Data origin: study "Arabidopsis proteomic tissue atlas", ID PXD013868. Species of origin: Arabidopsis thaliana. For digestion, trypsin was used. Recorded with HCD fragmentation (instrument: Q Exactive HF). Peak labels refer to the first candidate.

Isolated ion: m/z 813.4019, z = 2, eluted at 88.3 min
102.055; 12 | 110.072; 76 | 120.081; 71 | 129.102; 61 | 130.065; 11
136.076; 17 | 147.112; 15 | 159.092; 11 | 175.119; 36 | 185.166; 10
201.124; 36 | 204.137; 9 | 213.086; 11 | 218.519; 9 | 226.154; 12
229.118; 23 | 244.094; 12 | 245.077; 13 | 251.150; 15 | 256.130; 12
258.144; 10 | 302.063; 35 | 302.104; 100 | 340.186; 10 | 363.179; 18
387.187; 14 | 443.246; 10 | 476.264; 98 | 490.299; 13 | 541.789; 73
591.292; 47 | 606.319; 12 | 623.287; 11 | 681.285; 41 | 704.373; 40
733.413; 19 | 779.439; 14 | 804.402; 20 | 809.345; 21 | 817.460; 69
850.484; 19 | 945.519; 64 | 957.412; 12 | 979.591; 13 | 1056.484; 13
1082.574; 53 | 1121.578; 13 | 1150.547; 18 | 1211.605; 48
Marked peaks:
175.119: y1
363.179: y3
476.264: y4
591.292: y5
704.373: y6
817.460: y7
945.519: y8
1082.574: y9
541.789: y9(2+)
1211.605: y10
606.319: y10(2+)
302.104: b3
681.285: b6
809.345: b7
1150.547: b10
804.402: p-H2O(2+)
201.124: internal-DI-CO
229.118: internal-DI
245.077: internal-ED
102.055: imm(E)
110.072: imm(H)
Likeliest peptide: GEDIEHQLIDIGMR 99%
Modified residues: none
Elemental formula: C68H112N20O24S
Monoisotopic mass: 1624.7879 Da
Mass error: +0.8 ppm
Bonds covered: 10 of 13
From protein: AP-3 complex subunit delta (DELTA-ADR, Q9C744)
Location: 426-439
Taxon: Arabidopsis thaliana
Measured neutral mass: 1624.789 Da
Stretches of unproven order: G1-D3, G12-M13